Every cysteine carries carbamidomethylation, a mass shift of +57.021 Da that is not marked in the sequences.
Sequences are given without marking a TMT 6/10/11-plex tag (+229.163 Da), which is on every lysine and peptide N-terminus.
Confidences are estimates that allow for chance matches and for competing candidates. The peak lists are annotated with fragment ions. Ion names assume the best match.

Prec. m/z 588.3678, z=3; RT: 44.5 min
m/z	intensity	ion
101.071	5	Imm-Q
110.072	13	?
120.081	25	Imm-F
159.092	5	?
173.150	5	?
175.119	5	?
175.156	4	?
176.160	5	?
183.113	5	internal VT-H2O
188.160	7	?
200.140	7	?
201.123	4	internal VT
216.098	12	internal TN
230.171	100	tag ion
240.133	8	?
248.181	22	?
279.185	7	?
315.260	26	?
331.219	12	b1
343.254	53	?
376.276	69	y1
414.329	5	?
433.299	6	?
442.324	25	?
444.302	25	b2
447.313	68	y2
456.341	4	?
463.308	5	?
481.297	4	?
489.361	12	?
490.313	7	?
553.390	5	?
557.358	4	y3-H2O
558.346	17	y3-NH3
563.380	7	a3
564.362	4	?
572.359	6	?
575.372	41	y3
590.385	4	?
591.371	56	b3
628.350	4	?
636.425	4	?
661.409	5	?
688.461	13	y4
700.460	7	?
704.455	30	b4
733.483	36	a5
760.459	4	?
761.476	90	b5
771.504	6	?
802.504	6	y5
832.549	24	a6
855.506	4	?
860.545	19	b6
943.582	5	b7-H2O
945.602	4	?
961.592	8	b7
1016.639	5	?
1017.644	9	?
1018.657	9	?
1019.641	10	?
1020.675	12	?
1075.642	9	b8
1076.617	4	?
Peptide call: TLFLGVTNLQAK
Chance of being right: 0.99
Alternatives: none in contention
Formula: C76[13C]8H141N17[15N]2O21; Theoretical neutral mass: 1762.0759 Da; Cleavages seen: 11 of 11; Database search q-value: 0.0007; Protein: Collagen alpha-1(XIV) chain (COL14A1, Q05707); Stretches of unproven order: none

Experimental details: Sample organism: Homo sapiens. Sample conditions: run type: fraction series; material: synovial tissue; mixed groups: rheumatoid arthritis pools and osteoarthritis pools; extract: high pH reversed-phase peptide fraction. The digestion used trypsin. The instrument in this experiment was Q Exactive; ions were fragmented by HCD.